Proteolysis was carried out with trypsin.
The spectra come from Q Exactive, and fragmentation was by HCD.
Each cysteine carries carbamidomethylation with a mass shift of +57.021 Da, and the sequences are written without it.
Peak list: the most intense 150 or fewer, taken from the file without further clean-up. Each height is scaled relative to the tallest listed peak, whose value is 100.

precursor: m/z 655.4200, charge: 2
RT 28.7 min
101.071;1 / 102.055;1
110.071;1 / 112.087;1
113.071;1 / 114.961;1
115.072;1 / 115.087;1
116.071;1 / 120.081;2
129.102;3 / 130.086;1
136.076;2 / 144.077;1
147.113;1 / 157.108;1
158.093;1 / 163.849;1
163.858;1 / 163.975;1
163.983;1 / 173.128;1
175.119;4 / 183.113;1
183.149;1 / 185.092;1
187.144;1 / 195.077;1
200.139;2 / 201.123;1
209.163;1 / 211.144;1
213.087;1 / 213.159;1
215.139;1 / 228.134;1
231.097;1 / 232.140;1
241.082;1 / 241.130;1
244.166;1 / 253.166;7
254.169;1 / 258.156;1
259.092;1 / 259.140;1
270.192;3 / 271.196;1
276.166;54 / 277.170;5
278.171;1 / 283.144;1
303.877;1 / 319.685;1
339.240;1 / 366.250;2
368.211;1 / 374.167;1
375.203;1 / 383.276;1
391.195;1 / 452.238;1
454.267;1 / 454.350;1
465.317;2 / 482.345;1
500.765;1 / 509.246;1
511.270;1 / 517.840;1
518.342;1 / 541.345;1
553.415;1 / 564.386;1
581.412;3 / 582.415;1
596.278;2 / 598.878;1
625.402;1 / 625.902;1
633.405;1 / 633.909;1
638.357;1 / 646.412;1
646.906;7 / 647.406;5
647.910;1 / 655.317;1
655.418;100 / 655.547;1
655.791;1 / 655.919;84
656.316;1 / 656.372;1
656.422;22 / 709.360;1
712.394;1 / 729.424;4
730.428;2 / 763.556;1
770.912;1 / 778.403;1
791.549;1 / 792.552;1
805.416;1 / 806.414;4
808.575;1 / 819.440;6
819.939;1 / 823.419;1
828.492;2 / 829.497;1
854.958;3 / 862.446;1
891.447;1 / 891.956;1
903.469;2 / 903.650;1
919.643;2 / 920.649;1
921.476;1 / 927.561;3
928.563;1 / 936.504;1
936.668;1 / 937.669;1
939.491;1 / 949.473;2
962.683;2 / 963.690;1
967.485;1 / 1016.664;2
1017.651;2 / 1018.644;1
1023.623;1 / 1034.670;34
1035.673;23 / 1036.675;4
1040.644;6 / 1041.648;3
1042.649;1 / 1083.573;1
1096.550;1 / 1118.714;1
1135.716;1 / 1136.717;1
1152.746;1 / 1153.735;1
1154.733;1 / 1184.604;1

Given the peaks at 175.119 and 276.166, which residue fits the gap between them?
Observed 101.047, residue mass 101.048, matched to threonine (T).

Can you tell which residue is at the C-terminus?
Arginine (R).

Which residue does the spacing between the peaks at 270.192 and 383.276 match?
Gap 113.084: leucine or isoleucine (L/I), residue mass 113.084.

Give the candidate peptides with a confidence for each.
LRIVVPLKDTR (confidence 0.99)

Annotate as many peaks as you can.
112.087,imm R-NH3
157.108,y1-H2O
158.093,y1-NH3
175.119,y1
183.149,int(PL-CO)
211.144,int(PL)
213.159,int(IV)
253.166,b2-NH3
254.169,b2-NH3 iso1
258.156,y2-H2O
259.140,y2-NH3
270.192,b2
271.196,b2 iso1
276.166,y2
277.170,y2 iso1
278.171,y2 iso2
339.240,int(PLK)
366.250,b3-NH3
374.167,y3-NH3
383.276,b3
391.195,y3
454.267,int(PLKD)
454.350,a4
465.317,b4-NH3
482.345,b4
517.840,b9++
518.342,b9++ iso1
553.415,a5
564.386,b5-NH3
581.412,b5
582.415,b5 iso1
598.878,y10++
646.412,p-H2O++
646.906,p-NH3++
647.406,p-NH3++ iso1
647.910,p-NH3++ iso2
655.418,p++
655.919,p++ iso1
656.422,p++ iso2
712.394,y6-NH3
729.424,y6
730.428,y6 iso1
763.556,a7
791.549,b7
792.552,b7 iso1
828.492,y7
829.497,y7 iso1
919.643,b8
920.649,b8 iso1
927.561,y8
928.563,y8 iso1
1016.664,b9-H2O
1017.651,b9-NH3
1023.623,y9-NH3
1034.670,b9
1035.673,b9 iso1
1036.675,b9 iso2
1040.644,y9
1041.648,y9 iso1
1042.649,y9 iso2
1135.716,b10
1136.717,b10 iso1